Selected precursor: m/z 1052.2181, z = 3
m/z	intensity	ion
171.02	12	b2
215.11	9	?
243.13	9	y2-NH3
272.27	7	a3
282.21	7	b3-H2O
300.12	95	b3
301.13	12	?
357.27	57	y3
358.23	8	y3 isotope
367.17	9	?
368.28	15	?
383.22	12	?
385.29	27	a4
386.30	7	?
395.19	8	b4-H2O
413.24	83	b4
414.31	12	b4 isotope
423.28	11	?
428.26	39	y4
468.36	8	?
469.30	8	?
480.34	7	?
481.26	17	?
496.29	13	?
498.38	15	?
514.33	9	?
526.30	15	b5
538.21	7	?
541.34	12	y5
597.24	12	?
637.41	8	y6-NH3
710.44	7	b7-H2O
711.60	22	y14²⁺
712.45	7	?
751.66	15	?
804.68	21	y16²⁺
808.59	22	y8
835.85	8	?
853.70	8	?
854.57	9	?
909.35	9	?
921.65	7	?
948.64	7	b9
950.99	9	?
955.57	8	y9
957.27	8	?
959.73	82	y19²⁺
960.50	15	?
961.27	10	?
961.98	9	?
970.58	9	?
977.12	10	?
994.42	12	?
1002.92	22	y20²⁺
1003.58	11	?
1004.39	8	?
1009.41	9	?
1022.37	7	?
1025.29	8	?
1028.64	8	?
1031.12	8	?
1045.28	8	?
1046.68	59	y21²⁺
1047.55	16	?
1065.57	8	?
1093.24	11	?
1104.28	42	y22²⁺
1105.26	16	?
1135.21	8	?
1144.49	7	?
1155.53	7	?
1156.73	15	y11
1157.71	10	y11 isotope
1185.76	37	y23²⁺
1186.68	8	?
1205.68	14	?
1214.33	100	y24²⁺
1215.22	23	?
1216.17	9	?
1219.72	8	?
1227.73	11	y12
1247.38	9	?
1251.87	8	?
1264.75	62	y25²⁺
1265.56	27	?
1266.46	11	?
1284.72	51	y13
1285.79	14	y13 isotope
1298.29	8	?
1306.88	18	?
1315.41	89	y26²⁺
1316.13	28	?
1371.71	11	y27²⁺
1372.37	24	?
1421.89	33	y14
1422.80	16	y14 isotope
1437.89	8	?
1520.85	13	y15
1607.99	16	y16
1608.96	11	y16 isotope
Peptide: IGELITTGYDSSPNVSVHGASNFGPLLAPIK [almost certain]
Mods: none
Elemental formula: C142H224N36O45
Monoisotopic mass: 3153.6346 Da
Mass error: -0.7 ppm
Intensity explained: 64%
Bonds covered: 22 of 30
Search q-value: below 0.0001
Precursor neutral mass: 3153.632 Da
Residues the ladder does not order: I1-G2, P13-V15, S21-N22, G24-L26, P29-K31

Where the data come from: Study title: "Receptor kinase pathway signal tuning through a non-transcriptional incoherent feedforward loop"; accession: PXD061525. Material from Arabidopsis thaliana was analysed. Recorded for this sample: treatment: CLE45 peptide; material: roots; dose: 20 nM; time: 3 h treatment; extract: anti-GFP immunoprecipitate, gel lane 15-250 kDa. Proteins were digested with trypsin. The mass spectrometer was Orbitrap Fusion. MS2 resolution: low (0.5 m/z tolerance).